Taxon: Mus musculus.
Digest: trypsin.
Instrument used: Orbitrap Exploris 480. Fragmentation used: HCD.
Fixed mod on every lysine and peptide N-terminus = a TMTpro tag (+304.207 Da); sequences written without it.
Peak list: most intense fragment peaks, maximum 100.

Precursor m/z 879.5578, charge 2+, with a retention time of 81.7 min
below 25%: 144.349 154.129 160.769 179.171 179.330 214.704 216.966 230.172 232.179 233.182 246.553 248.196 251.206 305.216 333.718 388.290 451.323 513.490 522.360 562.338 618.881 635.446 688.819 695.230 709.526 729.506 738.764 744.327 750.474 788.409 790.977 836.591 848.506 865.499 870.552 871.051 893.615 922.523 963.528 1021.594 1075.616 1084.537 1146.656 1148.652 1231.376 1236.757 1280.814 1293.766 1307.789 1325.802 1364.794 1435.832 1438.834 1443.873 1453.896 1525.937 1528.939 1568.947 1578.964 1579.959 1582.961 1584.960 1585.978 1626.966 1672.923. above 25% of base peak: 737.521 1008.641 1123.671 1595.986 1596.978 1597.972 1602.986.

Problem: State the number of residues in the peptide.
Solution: The peptide has 8 residues.

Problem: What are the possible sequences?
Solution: KVGDDIAK
Confidence in the match: near certain, 99%

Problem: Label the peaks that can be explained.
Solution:
305.22 cleaved tag
451.32 y1
522.36 y2
562.34 b5²⁺
618.88 b6²⁺
635.45 y3
709.53 a1
737.52 b1
750.47 y4
836.59 b2
865.50 y5
870.55 p-H2O²⁺
871.05 p-NH3²⁺
893.62 b3
922.52 y6
1008.64 b4
1021.59 y7
1123.67 b5
1236.76 b6
1307.79 b7